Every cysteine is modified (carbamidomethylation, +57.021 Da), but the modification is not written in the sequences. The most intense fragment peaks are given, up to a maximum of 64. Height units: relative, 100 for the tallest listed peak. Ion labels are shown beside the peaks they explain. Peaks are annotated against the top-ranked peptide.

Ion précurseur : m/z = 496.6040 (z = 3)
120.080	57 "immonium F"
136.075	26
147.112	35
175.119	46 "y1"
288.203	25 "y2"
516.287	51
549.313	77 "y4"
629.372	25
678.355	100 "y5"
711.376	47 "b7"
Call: NKPIGSNVENFIR
Confidence in the match: fairly high, 90%
Modified residues: none
Chemical formula: C65H106N20O20
Theoretical neutral mass: 1486.7892 Da
Bond coverage: 5 of 12
Neutral mass: 1486.790 Da
Residues the ladder does not order: N1-N7, N10-F11

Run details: Conditions of this sample: material: biological traces on historical clothing; extract: SDS-PAGE single band, trypsin digest. Protein digestion was performed with trypsin. The instrument was Orbitrap Astral.